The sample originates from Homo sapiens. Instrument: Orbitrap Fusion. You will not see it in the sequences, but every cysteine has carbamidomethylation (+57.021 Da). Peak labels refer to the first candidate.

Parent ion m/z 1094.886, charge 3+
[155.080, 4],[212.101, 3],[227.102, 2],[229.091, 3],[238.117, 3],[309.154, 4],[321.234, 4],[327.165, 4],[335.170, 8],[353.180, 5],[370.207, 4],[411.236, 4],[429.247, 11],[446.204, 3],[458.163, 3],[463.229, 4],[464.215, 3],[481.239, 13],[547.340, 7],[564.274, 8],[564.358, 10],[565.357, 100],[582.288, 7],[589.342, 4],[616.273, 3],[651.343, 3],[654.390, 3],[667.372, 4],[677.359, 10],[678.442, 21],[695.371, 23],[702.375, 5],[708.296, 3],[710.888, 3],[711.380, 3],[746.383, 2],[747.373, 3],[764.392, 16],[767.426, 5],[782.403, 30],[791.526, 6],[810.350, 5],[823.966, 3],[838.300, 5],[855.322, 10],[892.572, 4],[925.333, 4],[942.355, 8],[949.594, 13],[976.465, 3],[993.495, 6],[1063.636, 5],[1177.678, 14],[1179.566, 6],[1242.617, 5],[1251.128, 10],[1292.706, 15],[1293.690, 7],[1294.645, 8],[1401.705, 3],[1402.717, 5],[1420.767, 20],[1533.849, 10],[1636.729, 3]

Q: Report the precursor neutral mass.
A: 3281.636 Da, i.e. (m/z − 1.00728) × 3.

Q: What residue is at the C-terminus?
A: K, that is, lysine.

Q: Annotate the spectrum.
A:
321.234: y(2)
565.357: y(4)
678.442: y(5)
791.526: y(6)
892.572: y(7)
949.594: y(8)
1063.636: y(9)
1177.678: y(10)
589.342: y(10)++
1292.706: y(11)
1420.767: y(12)
710.888: y(12)++
1533.849: y(13)
767.426: y(13)++
823.966: y(14)++
1251.128: y(22)++
1294.645: y(23)++
1401.705: y(25)++
155.080: b(2)
353.180: b(4)
481.239: b(5)
582.288: b(6)
695.371: b(7)
782.403: b(8)
993.495: b(10)
1179.566: b(12)
1636.729: b(16)
547.340: y(4)-H2O
702.375: y(12)-NH3++
1242.617: y(22)-NH3++
335.170: b(4)-H2O
463.229: b(5)-H2O
464.215: b(5)-NH3
564.274: b(6)-H2O
677.359: b(7)-H2O
764.392: b(8)-H2O
976.465: b(10)-NH3
667.372: a(7)
212.101: int PN
229.091: int NN
309.154: int PTQ-H2O
327.165: int PTQ
411.236: int PFR[Label:13C(6)15N(4)]
458.163: int NNND
711.380: y(12)++ M+1
1293.690: y(11) M+1

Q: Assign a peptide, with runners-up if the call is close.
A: PGPTQTLSPNGENNNDIIQDNNGTIIPFR[Label:13C(6)15N(4)]K[Label:13C(6)15N(2)]
Posterior probability: 99%
Other contenders: none

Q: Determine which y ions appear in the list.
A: y2, y4, y5, y6, y7, y8, y9, y10, y11, y12, y13, y14, y22, y23 and y25.

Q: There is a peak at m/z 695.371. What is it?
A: The ion at m/z 695.371 is b(7), corresponding to the first 7 residues (PGPTQTL), charge 1+.

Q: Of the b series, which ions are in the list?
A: b2, b4, b5, b6, b7, b8, b10, b12 and b16.

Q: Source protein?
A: Microtubule-associated protein RP/EB family member 2 (MAPRE2, Q15555), residues 2 to 31.